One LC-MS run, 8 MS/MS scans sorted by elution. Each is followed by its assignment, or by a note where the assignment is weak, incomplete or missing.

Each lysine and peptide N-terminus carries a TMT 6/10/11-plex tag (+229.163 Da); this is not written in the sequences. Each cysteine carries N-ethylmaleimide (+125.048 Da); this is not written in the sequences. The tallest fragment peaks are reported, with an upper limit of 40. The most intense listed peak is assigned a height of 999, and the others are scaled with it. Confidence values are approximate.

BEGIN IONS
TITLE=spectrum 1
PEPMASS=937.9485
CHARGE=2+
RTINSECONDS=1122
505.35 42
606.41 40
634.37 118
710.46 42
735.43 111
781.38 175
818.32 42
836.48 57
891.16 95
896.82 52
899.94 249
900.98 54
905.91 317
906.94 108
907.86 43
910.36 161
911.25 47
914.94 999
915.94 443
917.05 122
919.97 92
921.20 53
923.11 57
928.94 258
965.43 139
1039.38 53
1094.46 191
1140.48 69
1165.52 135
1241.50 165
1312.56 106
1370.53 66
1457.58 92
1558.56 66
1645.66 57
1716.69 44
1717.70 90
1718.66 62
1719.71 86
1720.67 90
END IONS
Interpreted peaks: 710.46 -> y6; 781.38 -> y7; 910.36 -> y8; 1039.38 -> y9; 1140.48 -> y10; 1241.50 -> y11; 1370.53 -> y12; 1457.58 -> y13; 1558.56 -> y14; 505.35 -> b3; 634.37 -> b4; 735.43 -> b5; 836.48 -> b6; 965.43 -> b7; 1094.46 -> b8; 1165.52 -> b9; 1312.56 -> b10; 818.32 -> b6-H2O; 606.41 -> a4; 928.94 -> precursor-H2O++; 911.25 -> y8 isotope
Top hit: STSETTEEAFS[+27.9949]SSVR
Confidence: 30%
Other possibilities: STSETTEEAFSS[+27.9949]SVR - 30%; STSETTEEAFSSS[+27.9949]VR - 30%
The doubt is over which residue is modified.
Precursor neutral mass: 1873.882 Da

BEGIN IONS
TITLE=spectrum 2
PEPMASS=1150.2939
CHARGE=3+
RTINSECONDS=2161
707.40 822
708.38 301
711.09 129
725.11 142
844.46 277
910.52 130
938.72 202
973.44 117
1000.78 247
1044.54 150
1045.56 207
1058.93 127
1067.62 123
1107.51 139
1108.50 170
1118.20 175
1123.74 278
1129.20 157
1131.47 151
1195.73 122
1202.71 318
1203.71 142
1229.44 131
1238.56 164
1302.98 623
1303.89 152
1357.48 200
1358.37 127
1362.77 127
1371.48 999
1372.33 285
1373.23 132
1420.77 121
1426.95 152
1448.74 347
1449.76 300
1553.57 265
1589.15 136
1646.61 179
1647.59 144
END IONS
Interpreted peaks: 707.40 -> y7; 844.46 -> y8; 973.44 -> y9; 1044.54 -> y10; 1131.47 -> y11; 1000.78 -> y19++; 910.52 -> b6; 1108.50 -> b8; 1195.73 -> b9; 1448.74 -> b12; 725.11 -> b12++; 938.72 -> b16++; 1058.93 -> b18++; 1123.74 -> b19++; 1238.56 -> b22++; 1302.98 -> b23++; 1371.48 -> b24++; 1553.57 -> b28++; 1589.15 -> b29++; 1118.20 -> y22-H2O++; 1420.77 -> a12; 1202.71 -> y12 or b21++; 708.38 -> y7 isotope; 1449.76 -> b12 isotope
Top hit: VRVPTQPTSGPVPTTQIQEASAEHPPAVAPR with an M+1 precursor
Confidence: 95%
Molecular formula: C148[13C]4H248N43[15N]O47
Cleavages seen: 14 of 30
Precursor neutral mass: 3447.860 Da (M+1 peak)

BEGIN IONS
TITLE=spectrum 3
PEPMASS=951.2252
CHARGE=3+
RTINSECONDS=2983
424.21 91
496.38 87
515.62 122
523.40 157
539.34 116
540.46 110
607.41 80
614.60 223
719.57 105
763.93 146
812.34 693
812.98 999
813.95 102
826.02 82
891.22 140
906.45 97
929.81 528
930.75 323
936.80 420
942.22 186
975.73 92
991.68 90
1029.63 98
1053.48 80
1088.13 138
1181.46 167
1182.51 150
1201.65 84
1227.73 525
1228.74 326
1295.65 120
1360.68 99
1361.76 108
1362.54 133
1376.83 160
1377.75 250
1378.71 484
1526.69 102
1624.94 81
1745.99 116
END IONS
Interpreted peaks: 991.68 -> y7; 496.38 -> y7++; 1201.65 -> y9; 1526.69 -> y12; 763.93 -> y12++; 812.34 -> y13++; 975.73 -> y16++; 1029.63 -> b5; 515.62 -> b5++; 1227.73 -> b7; 614.60 -> b7++; 1228.74 -> b7 isotope
Top hit: KSLNQPTPPPMPILSQSEAK with an M+1 precursor
Confidence: 45%
Precursor neutral mass: 2850.654 Da (M+1 peak)

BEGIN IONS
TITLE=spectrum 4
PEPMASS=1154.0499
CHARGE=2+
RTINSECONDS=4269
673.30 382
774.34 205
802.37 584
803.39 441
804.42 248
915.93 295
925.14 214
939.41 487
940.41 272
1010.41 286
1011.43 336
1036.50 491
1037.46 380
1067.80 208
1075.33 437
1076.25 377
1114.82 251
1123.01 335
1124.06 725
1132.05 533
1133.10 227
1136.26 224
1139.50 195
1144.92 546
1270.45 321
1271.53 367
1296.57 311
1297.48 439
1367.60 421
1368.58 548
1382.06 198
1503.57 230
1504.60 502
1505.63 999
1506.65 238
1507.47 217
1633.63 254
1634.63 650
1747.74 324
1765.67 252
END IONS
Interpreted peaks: 804.42 -> y6; 1036.50 -> y8; 1296.57 -> y10; 1367.60 -> y11; 1504.60 -> y12; 802.37 -> b5; 939.41 -> b6; 1010.41 -> b7; 1270.45 -> b9; 774.34 -> a5; 673.30 -> y5 or b4; 1633.63 -> b12 or y13; 940.41 -> b6 isotope; 1037.46 -> y8 isotope
Top hit: PSQMEHAMETMMLTFHR with an M+1 precursor
Confidence: 90%
Molecular formula: C95[13C]4H157N26[15N]O28S4
Cleavages seen: 5 of 16
Precursor neutral mass: 2306.085 Da (M+1 peak)

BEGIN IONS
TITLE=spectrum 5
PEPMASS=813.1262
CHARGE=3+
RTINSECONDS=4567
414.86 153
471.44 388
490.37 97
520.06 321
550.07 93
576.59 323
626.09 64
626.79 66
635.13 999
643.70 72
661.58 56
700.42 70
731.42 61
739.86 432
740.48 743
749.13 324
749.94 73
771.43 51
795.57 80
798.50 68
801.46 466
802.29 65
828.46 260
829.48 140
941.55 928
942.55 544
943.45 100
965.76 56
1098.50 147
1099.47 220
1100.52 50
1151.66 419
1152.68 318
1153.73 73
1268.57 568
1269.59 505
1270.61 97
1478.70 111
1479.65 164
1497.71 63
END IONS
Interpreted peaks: 490.37 -> y2; 1098.50 -> y7; 550.07 -> y7++; 643.70 -> y9++; 749.13 -> y11++; 700.42 -> b5; 771.43 -> b6; 828.46 -> b7; 414.86 -> b7++; 941.55 -> b8; 471.44 -> b8++; 520.06 -> b9++; 1151.66 -> b10; 576.59 -> b10++; 1478.70 -> y11-H2O; 739.86 -> y11-H2O++; 661.58 -> b12-H2O++; 965.76 -> b17-H2O++; 829.48 -> b7 isotope; 942.55 -> b8 isotope; 1152.68 -> b10 isotope
Top hit: QATLGAGLPISTPCT[-18.0106]TVNK
Confidence: 15%
Other possibilities: QATLGAGLPISTPCTT[-18.0106]VNK - 15%
The doubt is over which residue is modified.
Precursor neutral mass: 2436.357 Da

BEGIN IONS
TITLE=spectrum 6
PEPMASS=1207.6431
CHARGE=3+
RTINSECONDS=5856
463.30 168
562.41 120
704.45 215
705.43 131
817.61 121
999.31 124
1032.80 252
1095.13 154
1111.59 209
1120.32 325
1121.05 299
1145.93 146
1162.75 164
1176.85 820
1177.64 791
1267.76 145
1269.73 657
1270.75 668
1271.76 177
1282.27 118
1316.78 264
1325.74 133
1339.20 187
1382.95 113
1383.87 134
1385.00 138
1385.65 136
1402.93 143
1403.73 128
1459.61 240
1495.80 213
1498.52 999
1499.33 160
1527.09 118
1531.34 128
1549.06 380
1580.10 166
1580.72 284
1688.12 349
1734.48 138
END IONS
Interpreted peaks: no ion series assigned
Top hit: none found
Precursor neutral mass: 3619.907 Da

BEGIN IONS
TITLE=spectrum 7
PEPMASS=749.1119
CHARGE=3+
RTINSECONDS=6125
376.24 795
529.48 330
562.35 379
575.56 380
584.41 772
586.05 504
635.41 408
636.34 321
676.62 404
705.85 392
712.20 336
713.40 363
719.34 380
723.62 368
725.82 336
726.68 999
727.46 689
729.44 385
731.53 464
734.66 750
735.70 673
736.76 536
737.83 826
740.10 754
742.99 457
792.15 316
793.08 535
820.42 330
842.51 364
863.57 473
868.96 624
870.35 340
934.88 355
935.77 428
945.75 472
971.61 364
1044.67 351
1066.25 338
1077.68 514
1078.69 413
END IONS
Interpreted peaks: no ion series assigned
Top hit: unassigned
Precursor neutral mass: 2244.314 Da

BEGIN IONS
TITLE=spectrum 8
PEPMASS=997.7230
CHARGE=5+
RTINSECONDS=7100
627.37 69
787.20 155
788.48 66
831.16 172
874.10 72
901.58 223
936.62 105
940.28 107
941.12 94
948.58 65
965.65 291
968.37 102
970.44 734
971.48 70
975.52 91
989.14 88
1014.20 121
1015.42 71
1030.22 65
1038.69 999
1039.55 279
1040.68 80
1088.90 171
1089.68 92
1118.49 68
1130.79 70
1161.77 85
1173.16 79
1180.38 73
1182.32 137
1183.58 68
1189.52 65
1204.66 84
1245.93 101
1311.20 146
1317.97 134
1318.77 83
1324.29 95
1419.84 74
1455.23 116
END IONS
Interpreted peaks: 1038.69 -> y14++; 1182.32 -> y16++; 1324.29 -> y28+++; 788.48 -> b5; 1130.79 -> b16++; 1180.38 -> b17++; 1245.93 -> b18++; 1311.20 -> b19++; 1455.23 -> b21++; 970.44 -> b21+++
Top hit: NSNENLLPGYLKPETMVMMWTPVPNTEMSWDKEGK with an M+1 precursor
Confidence: 90%
Molecular formula: C211[13C]16H356N48[15N]4O64S4
Cleavages seen: 7 of 34
Precursor neutral mass: 4983.579 Da (M+1 peak)

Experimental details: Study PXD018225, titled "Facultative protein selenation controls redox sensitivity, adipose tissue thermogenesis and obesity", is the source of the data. This one is from Mus musculus. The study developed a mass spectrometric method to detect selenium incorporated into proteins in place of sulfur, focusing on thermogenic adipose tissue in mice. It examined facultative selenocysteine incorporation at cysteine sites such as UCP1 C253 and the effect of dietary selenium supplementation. Tissue homogenized with TCEP and iodoacetamide or NEM alkylation, LysC/trypsin digestion, C18 SPE; nanoLC C18 180 min gradient, data-dependent MS/MS on Orbitrap (Fusion/Velos), some experiments with TMT SPS-MS3 quantitation. Cleavage enzyme: trypsin. Data were collected with CID fragmentation on LTQ Orbitrap Velos. Fragments were measured at unit resolution, so match them within 0.5 m/z.